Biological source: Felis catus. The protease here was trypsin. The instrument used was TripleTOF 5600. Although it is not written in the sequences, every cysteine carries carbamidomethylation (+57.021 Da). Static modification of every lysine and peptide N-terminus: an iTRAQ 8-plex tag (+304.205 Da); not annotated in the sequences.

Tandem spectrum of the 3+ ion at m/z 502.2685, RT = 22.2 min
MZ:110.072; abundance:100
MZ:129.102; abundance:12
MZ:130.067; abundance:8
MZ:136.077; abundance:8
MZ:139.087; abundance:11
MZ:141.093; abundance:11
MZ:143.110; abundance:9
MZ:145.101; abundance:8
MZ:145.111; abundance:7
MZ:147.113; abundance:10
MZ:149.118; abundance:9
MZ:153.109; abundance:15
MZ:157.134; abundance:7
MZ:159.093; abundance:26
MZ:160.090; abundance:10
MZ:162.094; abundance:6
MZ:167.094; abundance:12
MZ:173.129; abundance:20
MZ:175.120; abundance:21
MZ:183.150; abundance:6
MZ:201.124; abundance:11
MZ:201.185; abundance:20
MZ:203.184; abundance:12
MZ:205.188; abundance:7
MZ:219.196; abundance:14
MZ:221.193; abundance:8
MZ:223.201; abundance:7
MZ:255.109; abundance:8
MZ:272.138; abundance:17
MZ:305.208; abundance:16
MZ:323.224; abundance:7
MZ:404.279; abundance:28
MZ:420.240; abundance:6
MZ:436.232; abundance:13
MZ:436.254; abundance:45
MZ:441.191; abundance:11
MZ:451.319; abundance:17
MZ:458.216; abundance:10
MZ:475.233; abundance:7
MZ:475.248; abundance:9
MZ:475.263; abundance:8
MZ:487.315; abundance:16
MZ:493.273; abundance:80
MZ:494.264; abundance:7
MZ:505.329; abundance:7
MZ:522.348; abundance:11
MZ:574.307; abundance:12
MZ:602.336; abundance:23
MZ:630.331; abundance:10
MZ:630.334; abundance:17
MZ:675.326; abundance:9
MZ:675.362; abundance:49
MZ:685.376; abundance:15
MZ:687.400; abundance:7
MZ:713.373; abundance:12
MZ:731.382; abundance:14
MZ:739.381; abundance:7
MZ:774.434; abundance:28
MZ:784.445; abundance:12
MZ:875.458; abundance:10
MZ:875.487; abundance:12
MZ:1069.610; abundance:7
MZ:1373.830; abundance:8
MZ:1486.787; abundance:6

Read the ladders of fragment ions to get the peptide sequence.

Precursor (3+) at m/z 502.2685: neutral mass 1503.784 Da.

Starting from water plus a proton (19.018), the y series reads from the C-terminus:
y1 175.120: +156.102 = R
y3 475.248: +300.128 = a gap that could be H + Y, or N + W
y4 574.307: +99.059 = V
y5 675.362: +101.055 = T
y6 774.434: +99.072 = V
y7 875.487: +101.053 = T
Final y -> MH+: 629.30 = residues not identified by this step

b series from the N-terminal end, starting value H+ (1.007):
b1 436.254: +435.247 = M with the terminal +304.21
b2 493.273: +57.019 = G
b3 630.334: +137.061 = H
b4 731.382: +101.048 = T

Reading, N- to C-terminus: MGHTVTV[300.128 Da]R (unresolved stretches are given as masses).

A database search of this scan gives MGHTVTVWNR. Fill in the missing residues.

Gap 300.128 -> WN (300.122)
Whole peptide: calculated 1503.792 Da, measured 1503.784.

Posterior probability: 99%
Assignments:
175.120	y1
475.248	y3
574.307	y4
675.362	y5
774.434	y6
875.487	y7
436.254	b1
493.273	b2
630.334	b3
731.382	b4
272.138	y2-NH3
458.216	y3-NH3
475.263	b2-H2O
713.373	b4-H2O
602.336	a3
173.129	internal-TV-CO
201.124	internal-TV
110.072	immonium H
159.093	immonium W